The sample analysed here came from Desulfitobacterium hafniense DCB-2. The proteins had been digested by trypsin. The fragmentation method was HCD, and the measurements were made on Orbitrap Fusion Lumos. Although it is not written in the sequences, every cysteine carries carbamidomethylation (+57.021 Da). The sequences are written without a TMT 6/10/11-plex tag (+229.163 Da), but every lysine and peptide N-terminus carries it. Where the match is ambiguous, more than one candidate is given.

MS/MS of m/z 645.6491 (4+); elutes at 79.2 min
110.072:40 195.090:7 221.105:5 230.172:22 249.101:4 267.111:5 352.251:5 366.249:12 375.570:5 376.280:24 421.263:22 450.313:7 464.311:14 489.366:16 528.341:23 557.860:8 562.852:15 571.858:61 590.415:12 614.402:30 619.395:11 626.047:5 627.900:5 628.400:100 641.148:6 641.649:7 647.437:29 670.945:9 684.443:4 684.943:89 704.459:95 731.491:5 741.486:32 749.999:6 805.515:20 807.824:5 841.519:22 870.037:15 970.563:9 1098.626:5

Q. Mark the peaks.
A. 376.28 y1, 489.37 y2, 590.42 y3, 647.44 y4, 704.46 y5, 841.52 y6, 421.26 y6 2+, 970.56 y7, 1098.63 y8, 731.49 b3, 366.25 b3 2+, 464.31 b5 2+, 528.34 b6 2+, 571.86 b7 2+, 628.40 b8 2+, 684.94 b9 2+, 741.49 b10 2+, 805.52 b11 2+, 870.04 b12 2+, 626.05 b13 3+, 562.85 b7-H2O 2+, 619.40 b8-H2O 2+, 641.15 precursor-H2O 4+, 195.09 int. HG, 249.10 int. EH-H2O, 267.11 int. EH, 110.07 imm H, 230.17 tag ion

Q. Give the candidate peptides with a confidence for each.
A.
  SGKPVQSLIIQEHGGTLK | 99%